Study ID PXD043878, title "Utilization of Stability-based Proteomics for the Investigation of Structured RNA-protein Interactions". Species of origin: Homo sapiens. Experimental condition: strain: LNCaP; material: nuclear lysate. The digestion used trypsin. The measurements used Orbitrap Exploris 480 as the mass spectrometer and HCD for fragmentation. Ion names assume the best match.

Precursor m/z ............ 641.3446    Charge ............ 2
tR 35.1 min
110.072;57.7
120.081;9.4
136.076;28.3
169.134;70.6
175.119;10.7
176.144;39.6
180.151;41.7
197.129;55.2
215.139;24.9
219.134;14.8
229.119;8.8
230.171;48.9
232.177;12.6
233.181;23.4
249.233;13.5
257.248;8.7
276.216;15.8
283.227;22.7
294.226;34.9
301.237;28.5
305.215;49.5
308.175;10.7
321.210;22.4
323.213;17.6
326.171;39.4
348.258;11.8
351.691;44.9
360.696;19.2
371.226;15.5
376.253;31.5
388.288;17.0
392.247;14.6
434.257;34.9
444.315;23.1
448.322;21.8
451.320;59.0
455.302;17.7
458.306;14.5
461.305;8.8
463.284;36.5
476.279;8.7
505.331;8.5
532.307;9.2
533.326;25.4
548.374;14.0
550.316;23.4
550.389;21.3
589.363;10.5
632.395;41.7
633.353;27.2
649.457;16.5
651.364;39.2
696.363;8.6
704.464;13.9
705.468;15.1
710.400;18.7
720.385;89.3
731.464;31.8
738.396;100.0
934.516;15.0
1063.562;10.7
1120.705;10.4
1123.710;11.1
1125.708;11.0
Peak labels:
m/z 219.13: y2
m/z 376.25: b1
m/z 463.28: b2
m/z 550.32: b3
m/z 651.36: b4
m/z 738.40: b5
m/z 934.52: b7
m/z 1063.56: b8
m/z 532.31: b3-H2O
m/z 633.35: b4-H2O
m/z 720.39: b5-H2O
m/z 348.26: a1
m/z 710.40: a5
m/z 326.17: internal PVE
m/z 305.22: tag ion
Call: [TMTpro]-ASSTSPVEIS
Estimated confidence: 99%
Modified residues: a TMTpro tag on the N-terminus; Precursor error: -3.0 ppm; Organism: Homo sapiens; Peptide ends: one end was not made by the enzyme; Residues the ladder does not order: P6-V7, I9-S10